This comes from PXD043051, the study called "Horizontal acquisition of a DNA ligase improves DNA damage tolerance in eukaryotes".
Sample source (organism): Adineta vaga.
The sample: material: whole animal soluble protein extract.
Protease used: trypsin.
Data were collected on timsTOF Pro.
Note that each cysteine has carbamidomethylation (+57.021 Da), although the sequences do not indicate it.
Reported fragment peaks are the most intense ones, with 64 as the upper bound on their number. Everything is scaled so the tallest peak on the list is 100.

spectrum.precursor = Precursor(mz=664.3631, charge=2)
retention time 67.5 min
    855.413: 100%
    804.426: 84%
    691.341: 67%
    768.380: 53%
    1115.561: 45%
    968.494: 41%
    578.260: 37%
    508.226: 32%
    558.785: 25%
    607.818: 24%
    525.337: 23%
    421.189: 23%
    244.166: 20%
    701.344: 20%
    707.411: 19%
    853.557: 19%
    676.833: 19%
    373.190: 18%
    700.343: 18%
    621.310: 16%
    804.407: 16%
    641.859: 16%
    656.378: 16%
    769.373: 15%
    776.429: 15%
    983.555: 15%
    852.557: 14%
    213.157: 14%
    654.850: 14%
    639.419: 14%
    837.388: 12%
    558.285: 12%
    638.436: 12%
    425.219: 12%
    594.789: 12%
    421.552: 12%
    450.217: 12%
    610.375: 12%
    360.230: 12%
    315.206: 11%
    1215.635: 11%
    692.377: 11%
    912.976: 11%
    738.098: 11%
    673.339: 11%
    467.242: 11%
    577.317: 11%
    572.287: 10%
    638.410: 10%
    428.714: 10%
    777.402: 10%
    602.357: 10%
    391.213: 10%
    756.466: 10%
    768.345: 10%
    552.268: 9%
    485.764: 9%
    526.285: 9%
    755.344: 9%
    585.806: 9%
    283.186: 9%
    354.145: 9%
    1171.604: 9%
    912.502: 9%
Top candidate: LVFISFLSHQH (prob. 0.99)
Formula: C64H94N16O15
Calculated mass: 1326.7085 Da
Mass error: +2.4 ppm
Intensity explained: 32%
Backbone bonds with an ion: 8 of 10
Observed mass: 1326.712 Da
Specificity: one end was not made by the enzyme
Peak identities: y7 855.41; y6 768.38; y9 1115.56; y8 968.49; y4 508.23; y10²⁺ 607.82; y3 421.19; b6 707.41; y5 621.31; b2 213.16; y9²⁺ 558.29; b3 360.23